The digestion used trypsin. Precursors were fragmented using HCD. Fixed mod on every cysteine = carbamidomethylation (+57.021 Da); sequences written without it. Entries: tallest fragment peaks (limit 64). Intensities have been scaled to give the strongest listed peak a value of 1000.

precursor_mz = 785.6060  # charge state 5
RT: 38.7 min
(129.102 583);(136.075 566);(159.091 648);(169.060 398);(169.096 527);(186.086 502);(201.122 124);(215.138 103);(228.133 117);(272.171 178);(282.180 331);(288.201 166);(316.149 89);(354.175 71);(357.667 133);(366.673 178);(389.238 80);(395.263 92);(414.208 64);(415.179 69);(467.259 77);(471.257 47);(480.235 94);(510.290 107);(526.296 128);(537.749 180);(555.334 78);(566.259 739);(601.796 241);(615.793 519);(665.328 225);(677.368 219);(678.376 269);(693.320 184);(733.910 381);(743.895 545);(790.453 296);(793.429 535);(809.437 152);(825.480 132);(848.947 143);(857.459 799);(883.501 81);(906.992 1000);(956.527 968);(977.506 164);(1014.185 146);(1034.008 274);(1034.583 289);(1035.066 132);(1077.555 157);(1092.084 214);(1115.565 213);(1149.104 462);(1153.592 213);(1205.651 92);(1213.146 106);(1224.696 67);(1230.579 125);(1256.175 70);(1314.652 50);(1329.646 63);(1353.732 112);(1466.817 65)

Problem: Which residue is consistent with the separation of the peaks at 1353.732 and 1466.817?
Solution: Spacing 113.085 -> leucine or isoleucine (L/I), residue mass 113.084.

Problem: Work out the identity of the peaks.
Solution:
* 129.10 = y1-H2O
* 136.08 = imm(Y)
* 159.09 = imm(W)
* 169.06 = b2-NH3
* 186.09 = b2
* 282.18 = int PAI
* 354.18 = b4
* 389.24 = y3
* 395.26 = int PAII
* 415.18 = int IDGE
* 467.26 = b5
* 471.26 = int NEVK
* 510.29 = int PAIID
* 526.30 = y4
* 555.33 = y10++
* 677.37 = y12++
* 733.91 = y13++
* 790.45 = y14++
* 825.48 = y7
* 883.50 = y15++
* 977.51 = y25+++
* 1115.57 = y29+++
* 1149.10 = y20++
* 1213.15 = y21++
* 1224.70 = y11
* 1353.73 = y12
* 1466.82 = y13

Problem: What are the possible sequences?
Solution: GQPAIIDGELYNEVKVEESSWLIEDGKVVTVHLEK
Posterior probability: 99%

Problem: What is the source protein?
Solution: Nuclear migration protein nudC (NUDC, Q9Y266), residues 213 to 247.

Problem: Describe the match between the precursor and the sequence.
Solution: The computed m/z is 785.6114; the error is therefore -6.8 ppm.

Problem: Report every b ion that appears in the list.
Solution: b2, b4 and b5.